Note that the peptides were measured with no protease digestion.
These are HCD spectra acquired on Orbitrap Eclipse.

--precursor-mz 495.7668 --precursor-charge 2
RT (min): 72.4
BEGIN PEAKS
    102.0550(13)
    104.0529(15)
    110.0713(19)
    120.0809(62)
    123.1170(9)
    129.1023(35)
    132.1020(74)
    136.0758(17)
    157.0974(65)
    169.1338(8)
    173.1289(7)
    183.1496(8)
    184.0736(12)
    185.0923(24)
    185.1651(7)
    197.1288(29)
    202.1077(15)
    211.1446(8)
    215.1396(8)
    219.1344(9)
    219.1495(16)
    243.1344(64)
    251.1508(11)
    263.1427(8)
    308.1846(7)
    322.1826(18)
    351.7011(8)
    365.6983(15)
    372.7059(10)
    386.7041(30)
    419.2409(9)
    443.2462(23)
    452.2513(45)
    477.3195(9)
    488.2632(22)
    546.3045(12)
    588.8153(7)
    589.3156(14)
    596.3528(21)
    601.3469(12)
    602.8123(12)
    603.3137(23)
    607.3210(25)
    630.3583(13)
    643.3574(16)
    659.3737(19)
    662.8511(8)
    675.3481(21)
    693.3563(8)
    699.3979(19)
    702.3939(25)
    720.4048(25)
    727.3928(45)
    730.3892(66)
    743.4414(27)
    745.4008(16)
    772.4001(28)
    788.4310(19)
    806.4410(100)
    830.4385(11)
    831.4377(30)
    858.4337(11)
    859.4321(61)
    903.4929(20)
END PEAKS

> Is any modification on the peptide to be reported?
No, nothing to report.

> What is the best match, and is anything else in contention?
SPFRLEEL - very high

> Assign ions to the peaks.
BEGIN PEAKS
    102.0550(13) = immonium E
    104.0529(15) = ?
    110.0713(19) = ?
    120.0809(62) = immonium F
    123.1170(9) = ?
    129.1023(35) = ?
    132.1020(74) = y(1)
    136.0758(17) = ?
    157.0974(65) = a(2)
    169.1338(8) = ?
    173.1289(7) = ?
    183.1496(8) = ?
    184.0736(12) = ?
    185.0923(24) = b(2)
    185.1651(7) = ?
    197.1288(29) = ?
    202.1077(15) = ?
    211.1446(8) = ?
    215.1396(8) = ?
    219.1344(9) = ?
    219.1495(16) = ?
    243.1344(64) = y(2)-H2O
    251.1508(11) = ?
    263.1427(8) = ?
    308.1846(7) = ?
    322.1826(18) = ?
    351.7011(8) = ?
    365.6983(15) = b(6)^2+
    372.7059(10) = ?
    386.7041(30) = ?
    419.2409(9) = ?
    443.2462(23) = y(7)-H2O^2+
    452.2513(45) = y(7)^2+
    477.3195(9) = ?
    488.2632(22) = b(4)
    546.3045(12) = int FRLE
    588.8153(7) = ?
    589.3156(14) = ?
    596.3528(21) = ?
    601.3469(12) = b(5)
    602.8123(12) = ?
    603.3137(23) = ?
    607.3210(25) = ?
    630.3583(13) = ?
    643.3574(16) = int PFRLE
    659.3737(19) = y(5)
    662.8511(8) = ?
    675.3481(21) = ?
    693.3563(8) = ?
    699.3979(19) = ?
    702.3939(25) = a(6)
    720.4048(25) = ?
    727.3928(45) = ?
    730.3892(66) = b(6)
    743.4414(27) = ?
    745.4008(16) = ?
    772.4001(28) = int PFRLEE
    788.4310(19) = y(6)-H2O
    806.4410(100) = y(6)
    830.4385(11) = ?
    831.4377(30) = a(7)
    858.4337(11) = ?
    859.4321(61) = b(7)
    903.4929(20) = y(7)
END PEAKS

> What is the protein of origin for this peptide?
Coiled-coil domain-containing protein 6 (CCDC6, Q16204), residues 52 to 59.

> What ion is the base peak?
m/z 806.4410 is due to y(6), that is, the last 6 residues (FRLEEL), charge 1+.

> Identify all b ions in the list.
b2, b4, b5, b6 and b7.